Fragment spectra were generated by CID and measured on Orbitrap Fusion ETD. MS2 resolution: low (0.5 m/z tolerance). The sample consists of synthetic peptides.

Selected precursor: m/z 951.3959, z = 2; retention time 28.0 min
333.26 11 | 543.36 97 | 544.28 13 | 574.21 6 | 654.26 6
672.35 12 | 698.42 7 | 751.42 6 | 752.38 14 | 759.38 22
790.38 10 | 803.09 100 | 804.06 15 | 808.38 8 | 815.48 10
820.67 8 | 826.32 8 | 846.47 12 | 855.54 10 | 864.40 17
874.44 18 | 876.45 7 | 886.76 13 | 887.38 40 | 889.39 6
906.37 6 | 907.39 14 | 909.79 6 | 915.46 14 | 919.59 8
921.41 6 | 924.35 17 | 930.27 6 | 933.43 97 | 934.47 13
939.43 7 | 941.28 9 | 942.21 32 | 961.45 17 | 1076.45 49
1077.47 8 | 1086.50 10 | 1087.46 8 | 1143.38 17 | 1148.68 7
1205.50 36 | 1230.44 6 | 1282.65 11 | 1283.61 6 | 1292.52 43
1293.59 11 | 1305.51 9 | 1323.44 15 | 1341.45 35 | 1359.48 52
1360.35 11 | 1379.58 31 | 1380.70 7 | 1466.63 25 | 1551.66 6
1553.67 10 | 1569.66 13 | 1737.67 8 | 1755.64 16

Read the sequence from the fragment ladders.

The neutral mass of the precursor (m/z 951.3959, 2+) is 1900.777 Da.

Start at 19.018 (water plus a proton) and follow the y series from the C-terminus:
y2 333.26: +314.24 = perhaps K/Q + W (order unknown)
y4 543.36: +210.10 = perhaps L/I + P (order unknown)
y5 672.35: +128.99 = E
y6 759.38: +87.03 = S
y7 874.44: +115.06 = D
y8 961.45: +87.01 = S
y9 1076.45: +115.00 = D
y10 1205.50: +129.05 = E
y11 1292.52: +87.02 = S
y12 1379.58: +87.06 = S
y13 1466.63: +87.05 = S
y14 1553.67: +87.04 = S
Last y ion to MH+: 348.11 = a gap (residues unknown)

From a start of one proton (1.007), the b ions read from the N-terminal end:
b 826.32: +825.31 = a gap (residues unknown)
b 941.28: +114.96 = D
b 1143.38: +202.10 = perhaps A + M, or D + S, or T + T (order unknown)
b 1230.44: +87.06 = S
b 1359.48: +129.04 = E
b 1569.66: +210.18 = perhaps L/I + P (order unknown)
b 1755.64: +185.98 = W
MH+ less water exceeds the last b ion by 128.13, corresponding to K/Q

Together the steps give (348.11 Da)SSSSEDSDSE(210.18 Da)W(K/Q), with each open stretch written as its mass.

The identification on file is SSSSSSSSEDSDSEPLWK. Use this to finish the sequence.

The gap of 348.11 is SSSS, calculated 348.128.
The gap of 210.18 is PL, calculated 210.137.
Its calculated mass is 1900.781 Da, and the precursor gives 1900.777.

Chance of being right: 99%
Fragment annotation: 333.26 [y2]; 543.36 [y4]; 544.28 [y4 isotope]; 654.26 [y5-H2O]; 672.35 [y5]; 759.38 [y6]; 808.38 [b9-H2O]; 826.32 [b9]; 855.54 [y16-H2O 2+]; 864.40 [y16 2+]; 874.44 [y7]; 941.28 [b10]; 942.21 [precursor-H2O 2+]; 961.45 [y8]; 1076.45 [y9]; 1077.47 [y9 isotope]; 1143.38 [b12]; 1205.50 [y10]; 1230.44 [b13]; 1292.52 [y11]; 1293.59 [y11 isotope]; 1341.45 [b14-H2O]; 1359.48 [b14]; 1360.35 [b14 isotope]; 1379.58 [y12]; 1380.70 [y12 isotope]; 1466.63 [y13]; 1551.66 [b16-H2O]; 1553.67 [y14]; 1569.66 [b16]; 1737.67 [b17-H2O]; 1755.64 [b17]